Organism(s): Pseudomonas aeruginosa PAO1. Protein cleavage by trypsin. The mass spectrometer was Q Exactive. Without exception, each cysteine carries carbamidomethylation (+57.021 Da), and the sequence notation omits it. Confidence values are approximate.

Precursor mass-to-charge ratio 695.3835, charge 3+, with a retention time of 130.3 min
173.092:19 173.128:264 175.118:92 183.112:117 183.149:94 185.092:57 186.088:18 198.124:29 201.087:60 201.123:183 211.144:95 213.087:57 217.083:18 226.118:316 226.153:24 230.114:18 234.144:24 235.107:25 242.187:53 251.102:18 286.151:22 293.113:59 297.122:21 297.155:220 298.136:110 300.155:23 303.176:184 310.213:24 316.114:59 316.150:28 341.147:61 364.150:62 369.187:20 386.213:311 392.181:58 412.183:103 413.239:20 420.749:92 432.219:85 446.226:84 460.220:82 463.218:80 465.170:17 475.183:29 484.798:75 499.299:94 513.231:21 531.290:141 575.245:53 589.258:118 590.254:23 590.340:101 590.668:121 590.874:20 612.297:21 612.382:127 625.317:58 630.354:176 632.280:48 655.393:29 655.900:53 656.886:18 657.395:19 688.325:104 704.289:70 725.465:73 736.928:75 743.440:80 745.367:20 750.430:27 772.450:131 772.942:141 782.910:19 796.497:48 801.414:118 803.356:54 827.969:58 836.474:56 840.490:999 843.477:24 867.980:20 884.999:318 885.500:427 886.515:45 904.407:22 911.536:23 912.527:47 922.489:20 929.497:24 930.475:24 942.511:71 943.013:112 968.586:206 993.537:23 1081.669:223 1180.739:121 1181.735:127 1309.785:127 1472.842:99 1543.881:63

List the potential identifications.
1. VTDPQAYEVLKPIVVEQR (99%)

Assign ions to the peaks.
m/z 173.128: a(2)
m/z 175.118: y(1)
m/z 183.112: b(2)-H2O
m/z 183.149: internal-PI-CO
m/z 185.092: internal-DP-CO
m/z 198.124: internal-PQ-CO
m/z 201.123: b(2)
m/z 211.144: internal-PI
m/z 213.087: internal-DP
m/z 217.083: internal-TD
m/z 226.118: internal-PQ
m/z 226.153: internal-KP
m/z 235.107: internal-AY
m/z 242.187: internal-LK
m/z 286.151: y(2)-NH3
m/z 293.113: internal-YE
m/z 297.155: internal-PQA
m/z 298.136: b(3)-H2O
m/z 303.176: y(2)
m/z 310.213: internal-PIV
m/z 316.150: b(3)
m/z 341.147: internal-DPQ
m/z 364.150: internal-AYE
m/z 392.181: internal-YEV
m/z 412.183: internal-DPQA
m/z 420.749: y(7)++
m/z 432.219: y(3)
m/z 460.220: internal-PQAY
m/z 463.218: internal-AYEV
m/z 484.798: y(8)++
m/z 531.290: y(4)
m/z 589.258: internal-PQAYE
m/z 590.340: y(15)+++
m/z 590.874: y(10)++
m/z 612.297: b(6)
m/z 630.354: y(5)
m/z 655.393: y(11)++
m/z 688.325: internal-PQAYEV
m/z 736.928: y(12)++
m/z 743.440: y(6)
m/z 772.450: y(13)++
m/z 836.474: y(14)++
m/z 840.490: y(7)
m/z 884.999: y(15)++
m/z 885.500: y(15)++ 13C
m/z 904.407: b(8)
m/z 942.511: y(16)++
m/z 943.013: y(16)++ 13C
m/z 968.586: y(8)
m/z 1081.669: y(9)
m/z 1180.739: y(10)
m/z 1181.735: y(10) 13C
m/z 1309.785: y(11)
m/z 1472.842: y(12)
m/z 1543.881: y(13)